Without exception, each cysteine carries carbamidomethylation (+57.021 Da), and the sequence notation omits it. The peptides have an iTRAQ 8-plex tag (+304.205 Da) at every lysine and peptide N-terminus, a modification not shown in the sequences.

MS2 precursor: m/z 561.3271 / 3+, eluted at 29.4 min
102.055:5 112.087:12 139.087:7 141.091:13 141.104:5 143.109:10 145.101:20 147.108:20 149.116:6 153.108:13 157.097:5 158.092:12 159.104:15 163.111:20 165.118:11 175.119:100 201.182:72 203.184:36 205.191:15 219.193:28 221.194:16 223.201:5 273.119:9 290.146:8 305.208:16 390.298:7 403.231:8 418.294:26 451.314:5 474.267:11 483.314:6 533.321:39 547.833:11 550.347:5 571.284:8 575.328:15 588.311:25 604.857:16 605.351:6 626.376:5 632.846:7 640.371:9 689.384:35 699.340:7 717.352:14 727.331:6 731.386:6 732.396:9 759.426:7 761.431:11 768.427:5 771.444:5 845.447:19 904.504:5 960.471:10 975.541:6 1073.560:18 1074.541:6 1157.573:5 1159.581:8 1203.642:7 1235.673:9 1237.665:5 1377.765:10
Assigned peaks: 102.055 imm(E) | 112.087 imm(R-NH3) | 158.092 y1-NH3 | 175.119 y1 | 273.119 y2-NH3 | 290.146 y2 | 390.298 a1 | 403.231 y3 | 418.294 b1 | 474.267 y4 | 483.314 b3++ | 533.321 b2 | 547.833 b4++ | 571.284 y5-NH3 | 575.328 y7++ | 588.311 y5 | 604.857 b5++ | 632.846 y8++ | 640.371 b6++ | 699.340 y6-H2O | 717.352 y6
Top hit: LDKENALDR, probability 0.50; alternatively LDKENAIDR, probability 0.50
The sequence fits with Ile and with Leu.
Precursor neutral mass: 1680.959 Da

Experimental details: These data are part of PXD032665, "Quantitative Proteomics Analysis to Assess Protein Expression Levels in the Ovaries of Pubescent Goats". organism=Capra hircus. Sample details: strain: Anhui white goat; material: ovary; itraq mix: prepubertal and pubertal ovaries. Digestion of the proteins employed trypsin. The measurements were made on Q Exactive HF.